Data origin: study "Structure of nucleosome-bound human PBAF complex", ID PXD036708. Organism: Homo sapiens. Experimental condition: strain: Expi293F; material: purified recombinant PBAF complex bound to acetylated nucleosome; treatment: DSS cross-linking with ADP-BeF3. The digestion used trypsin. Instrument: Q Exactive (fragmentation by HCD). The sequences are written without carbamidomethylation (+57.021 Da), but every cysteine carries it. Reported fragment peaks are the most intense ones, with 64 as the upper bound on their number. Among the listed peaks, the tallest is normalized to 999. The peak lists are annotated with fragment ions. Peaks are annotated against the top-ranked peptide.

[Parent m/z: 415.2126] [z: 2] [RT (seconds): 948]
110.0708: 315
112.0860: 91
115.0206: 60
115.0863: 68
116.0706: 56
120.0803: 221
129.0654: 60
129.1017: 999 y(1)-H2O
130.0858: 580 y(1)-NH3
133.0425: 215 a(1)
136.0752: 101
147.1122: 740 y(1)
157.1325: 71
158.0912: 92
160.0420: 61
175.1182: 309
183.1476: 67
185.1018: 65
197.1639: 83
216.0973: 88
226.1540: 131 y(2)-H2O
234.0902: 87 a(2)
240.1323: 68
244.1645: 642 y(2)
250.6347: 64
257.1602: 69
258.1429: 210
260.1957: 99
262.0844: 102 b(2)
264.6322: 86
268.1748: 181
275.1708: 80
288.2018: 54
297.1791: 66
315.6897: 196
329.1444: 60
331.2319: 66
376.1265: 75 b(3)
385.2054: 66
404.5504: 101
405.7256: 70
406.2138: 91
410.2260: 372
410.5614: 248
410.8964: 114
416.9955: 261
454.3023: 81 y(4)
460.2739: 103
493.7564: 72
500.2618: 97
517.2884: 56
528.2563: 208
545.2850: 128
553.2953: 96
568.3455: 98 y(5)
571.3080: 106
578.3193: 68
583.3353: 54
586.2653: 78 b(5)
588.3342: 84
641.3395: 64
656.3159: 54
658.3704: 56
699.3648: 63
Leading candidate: CTNPIPK
Certainty: high, 90%
Not ruled out: none
Chemical formula: C35H60N10O11S
Explained intensity: 40%
From protein: INO80 complex subunit D (INO80D, Q53TQ3)
Taxon: Homo sapiens
Measured neutral mass: 828.411 Da
Stretches of unproven order: C1-T2, P4-I5